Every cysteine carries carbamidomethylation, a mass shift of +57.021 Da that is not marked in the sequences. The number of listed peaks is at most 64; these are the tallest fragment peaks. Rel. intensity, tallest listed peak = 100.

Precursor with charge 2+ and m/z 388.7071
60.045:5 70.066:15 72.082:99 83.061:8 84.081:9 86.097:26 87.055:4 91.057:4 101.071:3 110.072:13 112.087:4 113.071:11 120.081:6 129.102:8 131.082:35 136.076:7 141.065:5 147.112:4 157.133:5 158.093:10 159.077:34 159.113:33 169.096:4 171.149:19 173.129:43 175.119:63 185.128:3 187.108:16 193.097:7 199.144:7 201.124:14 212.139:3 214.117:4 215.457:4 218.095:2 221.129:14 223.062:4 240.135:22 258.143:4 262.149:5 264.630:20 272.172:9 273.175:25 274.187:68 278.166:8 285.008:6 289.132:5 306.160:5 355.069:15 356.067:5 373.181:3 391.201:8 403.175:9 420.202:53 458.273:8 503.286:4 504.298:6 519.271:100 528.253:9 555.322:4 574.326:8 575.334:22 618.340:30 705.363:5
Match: ASVVNMR (99%)
Molecular formula: C31H57N11O10S
Theoretical neutral mass: 775.4011 Da
Error: -1.8 ppm
Matched intensity: 56%
Cleavages seen: 5 of 6
Taxon: Frankia alni
Precursor neutral mass: 775.400 Da
Order not fixed by the main ion series: A1-S2
Fragment assignments: 175.119 = y1; 306.160 = y2; 420.202 = y3; 519.271 = y4; 618.340 = y5; 159.077 = b2; 258.143 = b3; 158.093 = y1-NH3; 289.132 = y2-NH3; 403.175 = y3-NH3; 141.065 = b2-H2O; 240.135 = b3-H2O; 131.082 = a2; 159.113 = int SV-CO; 169.096 = int SV-H2O; 171.149 = int VV-CO; 187.108 = int SV; 199.144 = int VV; 214.117 = int VN; 60.045 = imm S; 72.082 = imm V; 87.055 = imm N; 112.087 = imm R-NH3

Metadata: Taxon: Frankia alni ACN14a. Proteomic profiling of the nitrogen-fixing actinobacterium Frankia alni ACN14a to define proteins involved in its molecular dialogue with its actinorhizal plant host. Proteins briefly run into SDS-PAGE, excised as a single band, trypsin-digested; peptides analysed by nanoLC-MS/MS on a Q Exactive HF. Experimental condition: strain: ACN14a. For digestion, trypsin was used.